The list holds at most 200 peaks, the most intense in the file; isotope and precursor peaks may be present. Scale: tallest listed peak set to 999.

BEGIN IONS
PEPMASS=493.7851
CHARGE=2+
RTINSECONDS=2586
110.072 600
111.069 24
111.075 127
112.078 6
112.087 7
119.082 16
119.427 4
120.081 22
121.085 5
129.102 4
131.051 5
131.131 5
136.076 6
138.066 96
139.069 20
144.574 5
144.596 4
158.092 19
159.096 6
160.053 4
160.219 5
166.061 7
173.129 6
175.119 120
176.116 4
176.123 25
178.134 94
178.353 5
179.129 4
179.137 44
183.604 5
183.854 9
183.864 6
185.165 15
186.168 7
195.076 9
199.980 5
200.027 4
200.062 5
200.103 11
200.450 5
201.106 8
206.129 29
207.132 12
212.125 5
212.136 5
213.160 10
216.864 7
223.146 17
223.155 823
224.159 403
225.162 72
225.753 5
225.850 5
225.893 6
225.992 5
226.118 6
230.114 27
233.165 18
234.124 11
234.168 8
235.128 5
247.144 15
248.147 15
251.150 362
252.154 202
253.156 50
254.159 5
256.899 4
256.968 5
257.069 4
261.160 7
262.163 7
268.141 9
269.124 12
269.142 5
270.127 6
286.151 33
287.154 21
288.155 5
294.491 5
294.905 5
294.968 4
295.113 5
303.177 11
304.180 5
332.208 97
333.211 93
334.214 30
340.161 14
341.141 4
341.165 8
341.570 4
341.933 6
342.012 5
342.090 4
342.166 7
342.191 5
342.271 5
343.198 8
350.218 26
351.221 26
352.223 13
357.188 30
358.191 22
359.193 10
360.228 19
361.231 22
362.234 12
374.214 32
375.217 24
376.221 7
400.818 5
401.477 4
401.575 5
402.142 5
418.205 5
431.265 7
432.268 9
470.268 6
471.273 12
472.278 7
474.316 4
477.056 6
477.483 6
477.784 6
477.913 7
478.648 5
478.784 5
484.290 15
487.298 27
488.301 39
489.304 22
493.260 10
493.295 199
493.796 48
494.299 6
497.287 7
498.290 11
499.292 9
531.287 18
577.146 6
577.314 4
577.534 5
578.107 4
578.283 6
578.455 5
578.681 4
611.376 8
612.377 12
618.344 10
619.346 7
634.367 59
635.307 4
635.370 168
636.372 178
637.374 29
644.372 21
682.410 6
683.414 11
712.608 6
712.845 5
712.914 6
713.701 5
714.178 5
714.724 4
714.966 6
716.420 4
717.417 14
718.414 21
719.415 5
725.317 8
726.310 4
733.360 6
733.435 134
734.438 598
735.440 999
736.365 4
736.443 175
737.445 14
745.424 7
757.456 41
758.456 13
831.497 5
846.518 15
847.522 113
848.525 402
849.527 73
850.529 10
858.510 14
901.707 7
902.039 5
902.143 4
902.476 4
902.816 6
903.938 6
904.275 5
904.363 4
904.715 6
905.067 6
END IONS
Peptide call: TQLLINER
Confidence: probable, 85%
Mods: none | Chemical formula: C42H75N13O14 | Calculated mass: 985.5556 Da | Precursor mass error: +0.0 ppm | Explained intensity: 4% | Bond coverage: 6 of 7 | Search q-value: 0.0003 | Source protein: Uncharacterized conserved protein (A0A0F7SQA6) | Position in protein: 55-62 | Precursor neutral mass: 985.556 Da | Order taken from the database: T1-Q2
Ion assignments: y1 (175.12), y6 (757.46), y2-H2O (286.15), b2 (230.11), y1 isotope (176.12), y5 (644.37), y1-NH3 (158.09), y4 (531.29), y6 isotope (758.46), b6 (683.41), b3 (343.20), R-NH3 immonium (112.09), y1-NH3 isotope (159.10), y3 (418.21)
Likely interfering peptide: HIVFLAQR (2+, m/z 492.29): b2 (251.15), y2 (303.18), b3 (350.22), y3 (374.21), y4 (487.30), b4 (497.29), y5 (634.37), y6 (733.44), y7 (846.52)

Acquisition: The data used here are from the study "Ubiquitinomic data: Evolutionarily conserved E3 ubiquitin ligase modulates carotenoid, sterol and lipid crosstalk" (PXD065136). Source organism: Phaffia rhodozyma. The sample: strain: CBS 6938; material: cells; time: 12 h culture; extract: K-ε-GG ubiquitin remnant peptide enrichment. The protease here was trypsin. Fragmentation by HCD; spectra measured on Q Exactive HF-X.